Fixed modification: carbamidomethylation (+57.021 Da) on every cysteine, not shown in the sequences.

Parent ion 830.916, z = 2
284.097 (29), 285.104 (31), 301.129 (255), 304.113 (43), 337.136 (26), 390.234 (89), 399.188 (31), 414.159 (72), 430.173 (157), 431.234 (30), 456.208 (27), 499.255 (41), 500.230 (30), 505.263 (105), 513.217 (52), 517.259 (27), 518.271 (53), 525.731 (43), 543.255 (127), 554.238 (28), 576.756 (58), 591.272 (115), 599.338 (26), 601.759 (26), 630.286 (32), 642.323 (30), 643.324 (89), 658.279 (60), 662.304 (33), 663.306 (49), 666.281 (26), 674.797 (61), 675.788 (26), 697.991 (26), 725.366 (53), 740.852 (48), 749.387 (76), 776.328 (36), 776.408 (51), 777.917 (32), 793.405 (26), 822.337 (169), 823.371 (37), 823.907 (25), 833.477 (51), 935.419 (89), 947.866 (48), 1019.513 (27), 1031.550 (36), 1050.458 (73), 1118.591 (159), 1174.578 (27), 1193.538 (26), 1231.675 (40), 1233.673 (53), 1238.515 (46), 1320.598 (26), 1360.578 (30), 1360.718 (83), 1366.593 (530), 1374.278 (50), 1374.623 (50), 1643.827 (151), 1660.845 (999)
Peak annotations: 301.129: b2, 390.234: y3, 430.173: b3, 505.263: y4, 543.255: b4, 630.286: b5, 642.323: y5, 725.366: b6-H2O, 749.387: y12++, 1019.513: b8, 1031.550: y8, 1118.591: y9, 1231.675: y10, 1360.718: y11
Top candidate: YHEISIIYHN[Deamidated]DKK 98%
Modifications: deamidation on N10
Chemical formula: C76H113N19O23
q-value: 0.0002
Protein match: Laminin subunit alpha-4 (LAMA4, Q16363)
Protein positions: 1136-1148
Species: Homo sapiens
Measured neutral mass: 1659.817 Da
Order not shown by the fragments: I6-Y8, D11-K13

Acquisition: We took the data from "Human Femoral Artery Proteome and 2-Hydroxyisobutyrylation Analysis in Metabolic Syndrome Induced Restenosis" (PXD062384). Organism: Homo sapiens. For digestion, trypsin was used. Data acquired on timsTOF Pro. Where isotope peaks gave a fragment's charge, it was converted to its singly charged m/z.